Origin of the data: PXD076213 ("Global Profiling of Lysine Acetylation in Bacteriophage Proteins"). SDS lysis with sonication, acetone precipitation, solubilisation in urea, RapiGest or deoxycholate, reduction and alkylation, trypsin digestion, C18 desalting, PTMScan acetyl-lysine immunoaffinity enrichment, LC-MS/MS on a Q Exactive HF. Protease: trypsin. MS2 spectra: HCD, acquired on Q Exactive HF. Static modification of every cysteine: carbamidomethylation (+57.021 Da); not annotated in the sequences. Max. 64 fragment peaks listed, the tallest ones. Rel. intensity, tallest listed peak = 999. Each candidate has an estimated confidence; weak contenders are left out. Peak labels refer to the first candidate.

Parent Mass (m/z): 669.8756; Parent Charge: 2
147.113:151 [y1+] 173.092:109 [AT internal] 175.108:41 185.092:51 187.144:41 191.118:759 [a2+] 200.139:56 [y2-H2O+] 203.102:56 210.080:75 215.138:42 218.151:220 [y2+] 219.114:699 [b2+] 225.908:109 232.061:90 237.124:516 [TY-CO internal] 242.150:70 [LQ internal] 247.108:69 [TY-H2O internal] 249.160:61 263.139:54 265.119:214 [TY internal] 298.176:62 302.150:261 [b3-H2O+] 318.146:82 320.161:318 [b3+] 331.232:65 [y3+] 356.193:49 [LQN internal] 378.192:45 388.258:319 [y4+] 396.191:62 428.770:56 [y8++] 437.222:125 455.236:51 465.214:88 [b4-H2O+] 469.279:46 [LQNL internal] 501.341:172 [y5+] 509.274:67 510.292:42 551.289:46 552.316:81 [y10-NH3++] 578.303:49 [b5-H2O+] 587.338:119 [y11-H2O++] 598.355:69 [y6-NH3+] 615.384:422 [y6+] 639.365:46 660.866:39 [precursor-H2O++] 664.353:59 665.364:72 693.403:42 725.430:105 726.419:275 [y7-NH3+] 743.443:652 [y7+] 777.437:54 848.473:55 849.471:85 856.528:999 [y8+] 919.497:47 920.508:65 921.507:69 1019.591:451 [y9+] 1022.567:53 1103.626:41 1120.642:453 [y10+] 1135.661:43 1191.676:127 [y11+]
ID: FATYLQNLGLAK
Posterior probability: 99%
PTMs: none
Molecular formula: C63H99N15O17
Monoisotopic mass: 1337.7343 Da
Precursor mass error: +1.7 ppm
Intensity explained: 80%
Cleavages seen: 11 of 11
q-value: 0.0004